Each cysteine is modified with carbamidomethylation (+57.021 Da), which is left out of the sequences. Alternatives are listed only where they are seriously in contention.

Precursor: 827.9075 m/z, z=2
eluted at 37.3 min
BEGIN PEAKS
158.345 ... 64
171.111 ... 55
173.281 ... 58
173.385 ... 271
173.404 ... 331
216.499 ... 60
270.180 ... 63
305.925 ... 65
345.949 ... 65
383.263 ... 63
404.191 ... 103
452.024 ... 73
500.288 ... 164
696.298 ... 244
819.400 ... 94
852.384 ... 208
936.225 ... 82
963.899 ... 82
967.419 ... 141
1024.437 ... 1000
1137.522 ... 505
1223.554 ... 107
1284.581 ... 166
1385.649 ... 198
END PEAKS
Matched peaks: b2 (171.111), b3 (270.180), y4 (404.191), b5-H2O (500.288), y6 (696.298), parent-NH3++ (819.400), y8 (852.384), y9 (967.419), y10 (1024.437), y11 (1137.522), y12 (1284.581), y13 (1385.649)
First choice: GIVTFLGDGVYQ(+0.98)GN(+0.98)GR, probability 95%
PTMs: deamidation on Q12 and deamidation on N14
Molecular formula: C73H111N19O25
Mass error: +0.4 ppm
Explained intensity: 69%
Cleavages seen: 9 of 15
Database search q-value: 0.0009
Protein: Dihydrolipoyl dehydrogenase (lpdG, A0A0D8FY79)
Neutral mass: 1653.800 Da
Order not fixed by the main ion series: G1-I2, G9-V10, Y11-Q12, G13-R16

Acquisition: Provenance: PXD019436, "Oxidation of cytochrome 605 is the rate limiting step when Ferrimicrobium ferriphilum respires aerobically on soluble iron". Sampled organism(s): Ferrimicrobium acidiphilum DSM 19497. Sample details: run type: fraction series; strain: DSM 19497; material: cells; fraction: basic reverse phase fraction 10. For digestion, trypsin was used. Acquired on Orbitrap Fusion with HCD.